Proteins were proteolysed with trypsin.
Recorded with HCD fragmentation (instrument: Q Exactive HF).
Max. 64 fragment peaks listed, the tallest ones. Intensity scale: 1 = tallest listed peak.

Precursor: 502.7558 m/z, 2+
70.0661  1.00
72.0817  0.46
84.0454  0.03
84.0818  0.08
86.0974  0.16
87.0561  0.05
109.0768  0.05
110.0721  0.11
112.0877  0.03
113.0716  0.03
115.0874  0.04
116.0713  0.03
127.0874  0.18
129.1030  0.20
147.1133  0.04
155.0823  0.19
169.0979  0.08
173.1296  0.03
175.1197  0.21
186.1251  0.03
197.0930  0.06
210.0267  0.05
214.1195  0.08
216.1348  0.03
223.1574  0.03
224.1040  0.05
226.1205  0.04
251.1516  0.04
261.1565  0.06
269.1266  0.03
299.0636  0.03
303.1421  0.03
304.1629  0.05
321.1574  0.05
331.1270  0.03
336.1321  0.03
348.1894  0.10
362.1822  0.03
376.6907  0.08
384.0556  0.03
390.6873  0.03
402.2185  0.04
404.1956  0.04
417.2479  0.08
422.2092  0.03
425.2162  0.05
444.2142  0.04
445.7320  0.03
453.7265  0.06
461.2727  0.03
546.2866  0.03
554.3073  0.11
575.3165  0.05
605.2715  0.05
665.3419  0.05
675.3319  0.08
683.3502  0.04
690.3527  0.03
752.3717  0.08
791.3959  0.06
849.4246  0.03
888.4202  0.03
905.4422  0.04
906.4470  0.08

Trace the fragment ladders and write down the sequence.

Precursor m/z 502.7558 at 2+ works out to 1003.497 Da neutral mass.

Reading the y ions from the C-terminus, with water plus a proton (19.018) as the start:
y1 147.1133: +128.0955 = K
y2 261.1565: +114.0432 = N
y3 348.1894: +87.0329 = S
y4 461.2727: +113.0833 = L/I
y5 575.3165: +114.0438 = N
y7 791.3959: +216.0794 = a gap that may be D + T, or E + S (this step gives no order)
y8 905.4422: +114.0463 = N
Mass difference, last y ion to MH+: 99.06 = V

Sequence with mass gaps: VN[216.0794]NLSNK. L stands for leucine or isoleucine, which have the same mass.

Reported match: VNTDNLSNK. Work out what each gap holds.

216.0794 Da is TD, whose residues add up to 216.075.
The peptide's calculated mass is 1003.493 Da.

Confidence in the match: 0.99
Labelled peaks:
y_1 +K	147.11
y_2 +N	261.16
y_3 +S	348.19
y_4 +L	461.27
y_5 +N	575.32
y_7 +TD	791.40
y_8 +N	905.44
b_2 +VN	214.12
y_1-H2O	129.10
y_8-H2O(2+)	444.21
b_2-NH3	197.09
a_2	186.13
internal NTD	331.13
imm. V	72.08
imm. K-NH3	84.08
imm. L/I	86.10
imm. N	87.06